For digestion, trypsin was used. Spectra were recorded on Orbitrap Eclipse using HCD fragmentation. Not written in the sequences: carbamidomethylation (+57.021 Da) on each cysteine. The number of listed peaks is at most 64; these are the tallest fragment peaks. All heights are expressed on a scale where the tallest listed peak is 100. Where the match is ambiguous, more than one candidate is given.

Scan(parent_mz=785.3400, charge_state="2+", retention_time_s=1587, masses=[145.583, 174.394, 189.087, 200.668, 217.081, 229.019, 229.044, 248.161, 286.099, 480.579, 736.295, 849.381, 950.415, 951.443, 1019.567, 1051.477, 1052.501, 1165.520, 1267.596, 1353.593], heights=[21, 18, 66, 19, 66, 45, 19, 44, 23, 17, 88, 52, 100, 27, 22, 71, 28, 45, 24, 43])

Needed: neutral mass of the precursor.
1568.665 Da, which is the difference m/z − 1.00728 multiplied by 2.

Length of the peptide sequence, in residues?
It has 14 residues.

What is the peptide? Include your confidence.
SESTNTTIEDEDTK
Est. probability: 99%

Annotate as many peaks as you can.
189.087: a2+, 217.081: b2+, 248.161: y2+, 286.099: b3-H2O+, 736.295: y6+, 849.381: y7+, 950.415: y8+, 1051.477: y9+, 1165.520: y10+, 1353.593: y12+

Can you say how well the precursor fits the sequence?
Calculation gives m/z 785.3418, hence an error of -2.2 ppm.

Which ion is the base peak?
Peak at m/z 950.415, assigned y8+: the last 8 residues (TIEDEDTK), charge 1+.

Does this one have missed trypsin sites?
No.